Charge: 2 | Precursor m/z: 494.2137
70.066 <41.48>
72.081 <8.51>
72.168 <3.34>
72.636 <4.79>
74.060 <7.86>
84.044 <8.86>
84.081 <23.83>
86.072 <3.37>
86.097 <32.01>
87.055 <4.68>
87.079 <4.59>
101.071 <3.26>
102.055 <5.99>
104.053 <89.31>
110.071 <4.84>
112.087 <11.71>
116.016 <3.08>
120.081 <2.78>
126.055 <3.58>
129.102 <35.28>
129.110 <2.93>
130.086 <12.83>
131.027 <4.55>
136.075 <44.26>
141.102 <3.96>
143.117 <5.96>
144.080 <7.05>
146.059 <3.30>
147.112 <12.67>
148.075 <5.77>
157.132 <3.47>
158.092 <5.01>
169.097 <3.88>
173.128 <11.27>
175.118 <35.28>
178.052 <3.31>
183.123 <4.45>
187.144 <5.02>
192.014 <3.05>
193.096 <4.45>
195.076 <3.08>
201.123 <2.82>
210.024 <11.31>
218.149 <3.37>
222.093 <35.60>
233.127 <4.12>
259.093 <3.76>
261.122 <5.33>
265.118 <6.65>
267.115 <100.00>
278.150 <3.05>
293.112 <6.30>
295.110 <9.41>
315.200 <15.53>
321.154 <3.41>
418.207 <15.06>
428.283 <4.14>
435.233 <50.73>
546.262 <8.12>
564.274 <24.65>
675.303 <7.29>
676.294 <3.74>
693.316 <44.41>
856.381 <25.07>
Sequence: MYEEPYR (prob. 0.99)
Modifications: none | Calculated mass: 986.4168 Da | Precursor error: -4.0 ppm | From protein: Putative Proteasome, alpha subunit (NITMOv2_0804, A0A0K2G8P9) | Position in protein: 1-7 | Organism: Nitrospira moscoviensis | Measured neutral mass: 986.413 Da
Fragment matches: 70.066: imm P, 84.044: imm E-H2O, 102.055: imm E, 104.053: imm M, 112.087: imm R-NH3, 136.075: imm Y, 158.092: y1-NH3, 175.118: y1, 233.127: int PY-CO, 259.093: int EE, 261.122: int PY, 265.118: int YE-CO, 267.115: a2, 293.112: int YE, 295.110: b2, 321.154: y2-NH3, 418.207: y3-NH3, 435.233: y3, 546.262: y4-H2O, 564.274: y4, 675.303: y5-H2O, 676.294: y5-NH3, 693.316: y5, 856.381: y6

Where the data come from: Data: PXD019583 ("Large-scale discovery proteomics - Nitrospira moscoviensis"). This sample is of Nitrospira moscoviensis origin. Proteolysis: trypsin. MS used: Q Exactive.